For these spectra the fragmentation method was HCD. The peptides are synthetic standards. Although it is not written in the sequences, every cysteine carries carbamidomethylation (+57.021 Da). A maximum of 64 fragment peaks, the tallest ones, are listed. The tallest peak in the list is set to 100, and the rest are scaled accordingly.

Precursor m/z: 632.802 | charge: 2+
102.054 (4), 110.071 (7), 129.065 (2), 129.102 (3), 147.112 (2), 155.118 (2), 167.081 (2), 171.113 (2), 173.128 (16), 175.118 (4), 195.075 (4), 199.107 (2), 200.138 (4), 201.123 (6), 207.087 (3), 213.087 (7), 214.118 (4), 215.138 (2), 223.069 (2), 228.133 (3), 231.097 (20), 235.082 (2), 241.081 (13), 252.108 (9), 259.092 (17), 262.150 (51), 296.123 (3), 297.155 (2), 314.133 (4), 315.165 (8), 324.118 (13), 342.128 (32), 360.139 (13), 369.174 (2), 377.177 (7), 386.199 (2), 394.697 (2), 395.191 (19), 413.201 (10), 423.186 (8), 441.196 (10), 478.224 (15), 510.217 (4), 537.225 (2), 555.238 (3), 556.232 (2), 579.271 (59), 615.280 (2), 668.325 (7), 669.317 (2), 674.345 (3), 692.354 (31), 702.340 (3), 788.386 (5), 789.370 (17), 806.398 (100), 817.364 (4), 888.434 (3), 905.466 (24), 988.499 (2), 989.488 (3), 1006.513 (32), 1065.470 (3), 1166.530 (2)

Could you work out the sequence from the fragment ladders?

Precursor m/z = 632.802, charge = 2+, neutral mass = 1263.589 Da.

Take water plus a proton (19.018) as the start and read the y series from the C-terminus:
y1 175.118: +156.100 = R
y2 262.150: +87.032 = S
y3 377.177: +115.027 = D
y4 478.224: +101.047 = T
y5 579.271: +101.047 = T
y6 692.354: +113.083 = L/I
y7 806.398: +114.044 = N
y8 905.466: +99.068 = V
y9 1006.513: +101.047 = T
Last y -> MH+ (whole peptide): 258.08 = a mass that would fit E + E

b series, read from the N-terminus, beginning at a proton (1.007):
b2 259.092: +258.085 = a mass that would fit E + E
b3 360.139: +101.047 = T
b? 888.434: +528.295 = a gap that this step does not resolve
Gap between the last b ion and the whole peptide (MH+, less water): 358.15 = a gap that this step does not resolve

These steps get as far as [258.085]TVNLTTDSR, leaving the gaps open. L stands for leucine or isoleucine, which have the same mass.

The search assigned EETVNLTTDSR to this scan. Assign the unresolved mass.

- EE: calculated 258.085, observed 258.085
Calculated mass 1263.594 Da; observed 1263.589 Da.

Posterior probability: 0.99
Marked peaks:
y7	806.40
y5	579.27
y2	262.15
b3-18	342.13
y9	1006.51
y6	692.35
y8	905.47
a2	231.10
y7-17(2+)	395.19
y7-17	789.37
b2	259.09
TV-28 internal	173.13
y4	478.22
b3	360.14
b2-18	241.08
b4-18	441.20
TVN internal	315.17
y3	377.18
b6-18	668.33
TV internal	201.12
y7-18	788.39
VN internal	214.12
a1	102.05
NL-28 internal	200.14
y1	175.12
NL internal	228.13
y6-18	674.35
b5-18	555.24
b8	888.43
y9-17	989.49
LT internal	215.14
TVN-18 internal	297.16
y9-18	988.50
y7-18(2+)	394.70